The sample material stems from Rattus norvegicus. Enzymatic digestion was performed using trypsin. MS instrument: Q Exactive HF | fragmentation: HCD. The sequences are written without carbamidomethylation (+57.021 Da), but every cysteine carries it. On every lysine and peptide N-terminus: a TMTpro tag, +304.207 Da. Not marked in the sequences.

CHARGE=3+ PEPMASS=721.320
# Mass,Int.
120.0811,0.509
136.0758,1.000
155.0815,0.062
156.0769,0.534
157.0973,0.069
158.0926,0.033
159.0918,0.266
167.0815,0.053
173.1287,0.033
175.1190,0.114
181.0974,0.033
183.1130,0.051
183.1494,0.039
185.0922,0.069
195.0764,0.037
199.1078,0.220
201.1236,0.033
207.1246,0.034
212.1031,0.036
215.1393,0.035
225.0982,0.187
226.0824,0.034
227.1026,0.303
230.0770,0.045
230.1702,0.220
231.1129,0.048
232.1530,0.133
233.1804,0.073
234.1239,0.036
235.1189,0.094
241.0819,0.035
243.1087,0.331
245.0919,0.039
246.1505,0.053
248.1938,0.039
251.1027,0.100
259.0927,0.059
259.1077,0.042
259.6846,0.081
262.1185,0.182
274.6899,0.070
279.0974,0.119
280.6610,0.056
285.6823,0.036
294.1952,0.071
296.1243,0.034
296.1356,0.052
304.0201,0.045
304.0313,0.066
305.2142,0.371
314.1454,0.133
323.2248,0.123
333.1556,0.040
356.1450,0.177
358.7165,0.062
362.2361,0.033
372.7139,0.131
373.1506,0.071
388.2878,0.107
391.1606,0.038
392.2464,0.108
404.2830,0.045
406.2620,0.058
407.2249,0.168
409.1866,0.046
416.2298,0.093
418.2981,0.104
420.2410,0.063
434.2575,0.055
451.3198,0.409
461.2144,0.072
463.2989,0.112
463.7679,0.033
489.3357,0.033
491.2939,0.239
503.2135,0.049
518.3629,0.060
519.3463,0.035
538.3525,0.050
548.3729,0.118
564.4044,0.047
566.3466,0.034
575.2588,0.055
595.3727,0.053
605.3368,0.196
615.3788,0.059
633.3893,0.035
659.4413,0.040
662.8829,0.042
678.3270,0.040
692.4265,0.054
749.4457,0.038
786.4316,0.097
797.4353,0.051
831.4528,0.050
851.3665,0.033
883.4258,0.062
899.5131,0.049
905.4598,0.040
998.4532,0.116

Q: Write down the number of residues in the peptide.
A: 15 residues.

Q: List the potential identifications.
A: WNDYDSPEEFNFASH
Conf.: firm

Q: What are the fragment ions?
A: y1 at 156.0769, y2 at 243.1087, y3 at 314.1454, y4 at 461.2144, y4++ at 231.1129, y5 at 575.2588, y7 at 851.3665, b1 at 491.2939, b2 at 605.3368, b4 at 883.4258, b5 at 998.4532, y2-H2O at 225.0982, y3-H2O at 296.1356, a1 at 463.2989, int NFA at 333.1556, int PEE at 356.1450, int EFN-H2O at 373.1506, int EFN at 391.1606, int FNF at 409.1866, int PEEF at 503.2135, imm. F at 120.0811, imm. Y at 136.0758, imm. W at 159.0918, whole tag at 305.2142